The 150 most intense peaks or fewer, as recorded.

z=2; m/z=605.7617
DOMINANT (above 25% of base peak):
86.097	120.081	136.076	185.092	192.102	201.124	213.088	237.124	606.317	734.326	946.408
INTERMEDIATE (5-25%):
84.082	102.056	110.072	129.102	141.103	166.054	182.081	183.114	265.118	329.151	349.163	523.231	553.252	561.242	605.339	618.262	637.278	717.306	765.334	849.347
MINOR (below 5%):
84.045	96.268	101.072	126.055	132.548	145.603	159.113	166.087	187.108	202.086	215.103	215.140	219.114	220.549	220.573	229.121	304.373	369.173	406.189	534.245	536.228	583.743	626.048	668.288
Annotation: 110.072 -> imm(H) | 120.081 -> imm(F) | 136.076 -> imm(Y) | 182.081 -> y1 | 185.092 -> int(PD-CO) | 213.088 -> int(PD) | 237.124 -> a2 | 265.118 -> b2 | 329.151 -> y2 | 349.163 -> int(PNH) | 523.231 -> y4 | 553.252 -> int(PNHGF) | 561.242 -> int(PDPNH) | 618.262 -> int(PDPNHG) | 637.278 -> y5 | 717.306 -> y6-NH3 | 734.326 -> y6 | 849.347 -> y7 | 946.408 -> y8
Best hit: YTPDPNHGFY (99%)
Molecular formula: C57H71N13O17 | Error: -0.2 ppm | Matched intensity: 61% | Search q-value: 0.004 | Source protein: GPI-anchor transamidase component PIGT (PIGT, Q969N2) | Species: Homo sapiens | Observed mass: 1209.509 Da | Residues whose order the peaks leave open: Y1-T2, H7-G8

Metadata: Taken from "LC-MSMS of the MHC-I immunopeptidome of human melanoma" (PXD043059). Organism of origin: Homo sapiens. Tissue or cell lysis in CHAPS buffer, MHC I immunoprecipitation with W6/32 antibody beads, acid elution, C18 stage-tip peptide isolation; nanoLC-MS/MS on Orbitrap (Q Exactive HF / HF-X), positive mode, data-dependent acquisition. Recorded for this sample: extract: MHC class I immunoprecipitated peptides. There was no protease digestion in this experiment.